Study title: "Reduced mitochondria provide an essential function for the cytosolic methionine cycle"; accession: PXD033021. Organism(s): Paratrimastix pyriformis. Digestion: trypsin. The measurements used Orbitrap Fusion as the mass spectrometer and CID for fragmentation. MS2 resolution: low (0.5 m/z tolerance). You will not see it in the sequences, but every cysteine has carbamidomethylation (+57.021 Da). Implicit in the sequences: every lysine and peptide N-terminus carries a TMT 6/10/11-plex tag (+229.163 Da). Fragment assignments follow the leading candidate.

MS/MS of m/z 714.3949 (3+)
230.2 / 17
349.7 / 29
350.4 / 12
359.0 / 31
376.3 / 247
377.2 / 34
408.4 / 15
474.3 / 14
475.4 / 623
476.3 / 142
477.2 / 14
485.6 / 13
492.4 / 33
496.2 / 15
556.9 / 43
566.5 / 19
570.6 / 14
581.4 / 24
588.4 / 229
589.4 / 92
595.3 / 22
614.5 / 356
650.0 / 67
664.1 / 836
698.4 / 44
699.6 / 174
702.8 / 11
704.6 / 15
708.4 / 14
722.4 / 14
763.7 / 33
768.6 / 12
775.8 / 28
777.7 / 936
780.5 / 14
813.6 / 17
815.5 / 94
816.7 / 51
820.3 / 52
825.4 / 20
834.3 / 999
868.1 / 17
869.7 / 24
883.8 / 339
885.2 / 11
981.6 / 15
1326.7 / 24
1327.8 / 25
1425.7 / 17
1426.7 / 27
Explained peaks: 834.3 -> b12 2+, 777.7 -> b11 2+, 664.1 -> b9 2+, 475.4 -> y2, 614.5 -> b8 2+, 883.8 -> b13 2+, 376.3 -> y1, 588.4 -> y3, 699.6 -> y4-NH3, 476.3 -> y2 iso1, 815.5 -> y5, 589.4 -> y3 iso1, 816.7 -> y5 iso1, 698.4 -> y4-H2O, 556.9 -> b7 2+, 377.2 -> y1 iso1, 492.4 -> b6 2+, 1326.7 -> b9, 595.3 -> b3, 1425.7 -> b10
Peptide candidates:
- EHVLCDEDVVQIVK [0.99]
Molecular formula: C88[13C]8H159N21[15N]2O29S | Precursor error: +1.2 ppm | Matched intensity: 89% | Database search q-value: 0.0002 | Taxon: Paratrimastix pyriformis | Precursor neutral mass: 2140.163 Da | Residues the ladder does not order: E1-V3, L4-D6